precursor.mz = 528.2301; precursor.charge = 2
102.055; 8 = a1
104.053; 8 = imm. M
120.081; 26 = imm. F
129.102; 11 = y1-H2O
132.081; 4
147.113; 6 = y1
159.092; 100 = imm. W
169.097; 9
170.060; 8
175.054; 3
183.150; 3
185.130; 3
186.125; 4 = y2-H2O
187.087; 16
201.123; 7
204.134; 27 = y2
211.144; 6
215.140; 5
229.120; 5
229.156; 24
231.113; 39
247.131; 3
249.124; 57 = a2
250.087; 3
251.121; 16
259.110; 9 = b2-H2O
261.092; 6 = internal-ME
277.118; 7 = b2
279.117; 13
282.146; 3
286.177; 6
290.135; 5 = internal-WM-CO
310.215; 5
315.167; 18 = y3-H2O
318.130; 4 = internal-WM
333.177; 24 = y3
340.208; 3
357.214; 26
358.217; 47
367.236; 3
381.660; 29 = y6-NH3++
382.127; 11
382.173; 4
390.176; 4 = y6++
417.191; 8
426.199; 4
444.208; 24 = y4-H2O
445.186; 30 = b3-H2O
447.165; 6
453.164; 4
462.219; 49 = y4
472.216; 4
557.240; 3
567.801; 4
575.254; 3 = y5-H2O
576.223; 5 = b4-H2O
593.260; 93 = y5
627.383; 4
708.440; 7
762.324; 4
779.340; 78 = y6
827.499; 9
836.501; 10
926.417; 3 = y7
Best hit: EFWMEEGK, probability 99%
Calculated mass: 1054.4430 Da
Mass error: +2.5 ppm
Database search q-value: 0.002
Observed mass: 1054.446 Da

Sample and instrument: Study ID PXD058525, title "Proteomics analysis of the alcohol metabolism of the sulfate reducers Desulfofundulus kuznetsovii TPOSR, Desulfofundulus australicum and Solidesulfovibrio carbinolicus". Experimental condition: organism: Desulfofundulus kuznetsovii; strain: TPOSR; material: cells; genotype: wild type; treatment: electron donor: butanol; dose: 5 mM; medium: sulfate basal medium with cobalt and vitamin B12; time: mid-exponential phase; setting: 55 °C. The enzyme used for digestion was trypsin. The instrument in this experiment was Orbitrap Exploris 480; ions were fragmented by HCD.